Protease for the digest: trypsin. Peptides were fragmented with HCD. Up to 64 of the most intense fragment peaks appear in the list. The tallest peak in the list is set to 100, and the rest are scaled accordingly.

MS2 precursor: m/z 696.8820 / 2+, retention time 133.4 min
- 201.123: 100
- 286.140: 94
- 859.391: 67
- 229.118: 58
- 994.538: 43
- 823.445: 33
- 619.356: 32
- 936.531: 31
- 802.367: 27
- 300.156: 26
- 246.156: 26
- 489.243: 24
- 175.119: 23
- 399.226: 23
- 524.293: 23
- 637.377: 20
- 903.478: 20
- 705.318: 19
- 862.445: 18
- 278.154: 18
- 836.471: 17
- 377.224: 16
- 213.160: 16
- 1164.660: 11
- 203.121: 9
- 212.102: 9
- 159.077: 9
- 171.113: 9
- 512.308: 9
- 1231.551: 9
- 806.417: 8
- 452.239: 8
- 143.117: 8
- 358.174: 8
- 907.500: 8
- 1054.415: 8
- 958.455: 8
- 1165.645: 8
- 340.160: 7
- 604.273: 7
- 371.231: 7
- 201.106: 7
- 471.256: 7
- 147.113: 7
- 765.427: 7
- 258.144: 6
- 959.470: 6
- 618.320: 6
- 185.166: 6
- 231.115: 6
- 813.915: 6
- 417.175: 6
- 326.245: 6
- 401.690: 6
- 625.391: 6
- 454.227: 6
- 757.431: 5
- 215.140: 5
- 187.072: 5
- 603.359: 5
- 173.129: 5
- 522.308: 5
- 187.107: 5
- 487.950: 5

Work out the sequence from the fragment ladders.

The precursor sits at m/z 696.8820 with charge 2+, so the neutral mass is 1391.749 Da.

y series, C-terminal residue first, counted from water plus a proton (19.018):
y1 147.113: +128.095 = K
y2 278.154: +131.041 = M
y3 377.224: +99.070 = V
y4 524.293: +147.069 = F
y5 637.377: +113.084 = L/I
y6 765.427: +128.050 = Q
y7 836.471: +71.044 = A
y8 907.500: +71.029 = A
y9 994.538: +87.038 = S
y11 1164.660: +170.122 = maybe A + V, or G + L/I; order not shown
MH+ minus the last y ion: 228.10 = maybe D + L/I, or E + V, or M + P, or N + N; order not shown

Starting from a proton (1.007), the b series reads from the N-terminus:
b2 229.118: +228.111 = maybe D + L/I, or E + V, or M + P; order not shown
b3 286.140: +57.022 = G
b4 399.226: +113.086 = L/I

The steps fix [gap 228.111]GLSAAQLFVMK, where a mass stands for residues that they leave open. Leu and Ile weigh the same, so both are written L.

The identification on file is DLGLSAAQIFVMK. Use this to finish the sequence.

228.111 Da is DL, whose residues add up to 228.111.
Its calculated mass is 1391.748 Da, and the precursor gives 1391.749.

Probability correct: 99%
Identified fragments:
mz,ion
201.123,a2
286.140,b3
229.118,b2
994.538,y9
399.226,b4
524.293,y4
637.377,y5
278.154,y2
836.471,y7
377.224,y3
1164.660,y11
203.121,internal VM-CO
159.077,internal SA
171.113,internal LG
143.117,internal LG-CO
358.174,internal SAAQ
907.500,y8
371.231,a4
147.113,y1
765.427,y6
258.144,a3
231.115,internal VM